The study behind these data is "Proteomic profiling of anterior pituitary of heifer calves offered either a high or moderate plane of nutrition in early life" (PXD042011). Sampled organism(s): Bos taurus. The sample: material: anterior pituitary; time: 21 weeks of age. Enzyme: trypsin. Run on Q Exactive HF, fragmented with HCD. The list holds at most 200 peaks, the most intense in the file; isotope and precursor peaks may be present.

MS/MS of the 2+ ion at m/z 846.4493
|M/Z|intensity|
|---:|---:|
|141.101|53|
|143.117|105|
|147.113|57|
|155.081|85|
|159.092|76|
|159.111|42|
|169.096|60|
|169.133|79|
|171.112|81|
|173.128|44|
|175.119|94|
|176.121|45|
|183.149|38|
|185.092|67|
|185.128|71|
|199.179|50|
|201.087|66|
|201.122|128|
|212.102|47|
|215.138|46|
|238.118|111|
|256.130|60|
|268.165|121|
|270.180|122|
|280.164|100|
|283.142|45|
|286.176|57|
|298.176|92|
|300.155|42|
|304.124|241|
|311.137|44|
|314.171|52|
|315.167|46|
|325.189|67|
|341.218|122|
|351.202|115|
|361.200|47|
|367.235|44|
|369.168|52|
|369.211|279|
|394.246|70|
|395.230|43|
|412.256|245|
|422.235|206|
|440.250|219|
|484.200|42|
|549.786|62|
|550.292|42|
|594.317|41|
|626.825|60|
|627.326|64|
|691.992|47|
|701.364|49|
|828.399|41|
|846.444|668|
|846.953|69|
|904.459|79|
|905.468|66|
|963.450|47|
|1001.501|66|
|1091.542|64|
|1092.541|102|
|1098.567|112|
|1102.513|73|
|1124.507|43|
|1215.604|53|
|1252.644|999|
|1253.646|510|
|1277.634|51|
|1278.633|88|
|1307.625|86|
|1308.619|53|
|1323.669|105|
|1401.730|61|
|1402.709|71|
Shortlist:
  APSLAPGPPPFGLEWR, probability 99%
Chemical formula: C81H118N20O20; Precursor error: +0.5 ppm; Bond coverage: 9 of 15; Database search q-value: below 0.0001; Species: Bos taurus
Fragment ions: 1252.644 y11 | 846.444 p++ | 1253.646 y11 isotope | 369.211 b4 | 412.256 a5 | 440.250 b5 | 422.235 b5-H2O | 201.122 int. SL | 341.218 a4 | 351.202 b4-H2O | 1098.567 y9 | 238.118 b3-H2O | 1323.669 y12 | 143.117 int. GL-CO | 280.164 int. PSL-H2O | 175.119 y1 | 298.176 int. PSL | 155.081 int. PG | 171.112 int. GL | 904.459 y7 | 159.092 W immonium | 185.128 int. LA | 846.953 p++ isotope | 185.092 int. PS | 905.468 y7 isotope | 1001.501 y8 | 627.326 y11++ isotope | 549.786 y9++ | 169.096 b2 | 256.130 b3 | 626.825 y11++ | 141.101 a2 | 361.200 y2 | 173.128 int. SL-CO | 550.292 y9++ isotope | 300.155 int. GLE | 594.317 b7